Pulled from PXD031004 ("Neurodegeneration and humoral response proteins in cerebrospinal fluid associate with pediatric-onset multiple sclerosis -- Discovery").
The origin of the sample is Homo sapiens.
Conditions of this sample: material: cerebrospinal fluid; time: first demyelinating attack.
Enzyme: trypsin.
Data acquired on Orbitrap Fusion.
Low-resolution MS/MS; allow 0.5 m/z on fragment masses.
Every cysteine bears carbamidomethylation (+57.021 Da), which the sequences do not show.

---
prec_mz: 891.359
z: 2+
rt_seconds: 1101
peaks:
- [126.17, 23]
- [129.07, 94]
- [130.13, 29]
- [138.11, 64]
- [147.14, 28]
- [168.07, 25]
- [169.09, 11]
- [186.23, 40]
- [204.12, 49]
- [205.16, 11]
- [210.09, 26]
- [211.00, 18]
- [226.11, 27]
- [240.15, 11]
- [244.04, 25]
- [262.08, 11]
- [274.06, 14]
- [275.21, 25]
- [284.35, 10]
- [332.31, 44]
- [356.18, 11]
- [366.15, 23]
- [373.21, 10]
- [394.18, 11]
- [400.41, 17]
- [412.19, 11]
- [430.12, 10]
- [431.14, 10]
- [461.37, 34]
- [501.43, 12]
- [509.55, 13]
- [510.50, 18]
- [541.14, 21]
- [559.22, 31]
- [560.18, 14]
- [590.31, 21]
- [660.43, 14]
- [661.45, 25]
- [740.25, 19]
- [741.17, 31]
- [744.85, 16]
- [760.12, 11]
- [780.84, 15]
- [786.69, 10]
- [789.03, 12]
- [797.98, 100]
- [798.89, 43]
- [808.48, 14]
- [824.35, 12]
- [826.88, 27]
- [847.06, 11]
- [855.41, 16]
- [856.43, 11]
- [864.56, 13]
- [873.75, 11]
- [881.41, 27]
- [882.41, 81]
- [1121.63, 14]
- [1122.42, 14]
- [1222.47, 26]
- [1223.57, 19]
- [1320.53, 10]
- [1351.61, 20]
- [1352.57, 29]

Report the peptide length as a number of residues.
A total of 16 residues.

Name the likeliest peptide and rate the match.
CNM(ox)SSDGSEHSLEGQK (99%)

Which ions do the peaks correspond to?
147.14 -> y1, 332.31 -> y3, 461.37 -> y4, 661.45 -> y6, 855.41 -> b8, 394.18 -> a3, 740.25 -> a7, 275.21 -> b2 or y2, 882.41 -> precursor-18^2, 856.43 -> b8+i

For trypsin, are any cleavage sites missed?
None were missed.

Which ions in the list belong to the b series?
b8.

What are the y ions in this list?
y1, y3, y4 and y6.